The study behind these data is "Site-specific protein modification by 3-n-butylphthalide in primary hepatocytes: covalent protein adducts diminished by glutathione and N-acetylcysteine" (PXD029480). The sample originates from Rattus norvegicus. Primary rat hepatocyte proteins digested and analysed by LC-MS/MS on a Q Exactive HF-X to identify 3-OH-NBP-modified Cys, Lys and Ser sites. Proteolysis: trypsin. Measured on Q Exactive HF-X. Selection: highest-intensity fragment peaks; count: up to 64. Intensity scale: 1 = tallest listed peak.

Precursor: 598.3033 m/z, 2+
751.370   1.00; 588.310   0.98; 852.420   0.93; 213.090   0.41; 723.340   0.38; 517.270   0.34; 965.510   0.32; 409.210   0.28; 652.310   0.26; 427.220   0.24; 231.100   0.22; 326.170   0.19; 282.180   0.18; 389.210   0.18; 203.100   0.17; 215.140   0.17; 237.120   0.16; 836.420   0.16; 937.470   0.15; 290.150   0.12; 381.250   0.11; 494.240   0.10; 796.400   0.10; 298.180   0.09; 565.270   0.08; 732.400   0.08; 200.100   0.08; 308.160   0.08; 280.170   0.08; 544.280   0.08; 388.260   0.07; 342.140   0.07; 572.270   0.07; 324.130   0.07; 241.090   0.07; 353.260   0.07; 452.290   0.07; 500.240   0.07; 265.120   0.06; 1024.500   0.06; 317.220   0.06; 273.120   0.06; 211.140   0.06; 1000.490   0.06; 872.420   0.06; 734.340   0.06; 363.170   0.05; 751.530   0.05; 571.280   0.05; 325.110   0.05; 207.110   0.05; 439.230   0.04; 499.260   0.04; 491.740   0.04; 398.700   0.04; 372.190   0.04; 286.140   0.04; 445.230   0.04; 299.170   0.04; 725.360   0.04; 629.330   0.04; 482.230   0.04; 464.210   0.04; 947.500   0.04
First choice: ETLTYAQVDR - 99%
Modifications: none | Molecular formula: C51H82N14O19 | Calculated monoisotopic mass: 1194.5881 Da | Error: +3.3 ppm | Cleavages seen: 7 of 9 | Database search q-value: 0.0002 | Taxon: Rattus norvegicus | Precursor neutral mass: 1194.592 Da
What each peak is: 290.150 (y2+), 389.210 (y3+), 517.270 (y4+), 588.310 (y5+), 751.370 (y6+), 852.420 (y7+), 965.510 (y8+), 231.100 (b2+), 445.230 (b4+), 273.120 (y2-NH3+), 372.190 (y3-NH3+), 499.260 (y4-H2O+), 500.240 (y4-NH3+), 571.280 (y5-NH3+), 286.140 (y5-NH3++), 734.340 (y6-NH3+), 947.500 (y8-H2O+), 213.090 (b2-H2O+), 326.170 (b3-H2O+), 427.220 (b4-H2O+), 203.100 (a2+), 215.140 (internal TL), 265.120 (internal TY), 299.170 (internal AQV)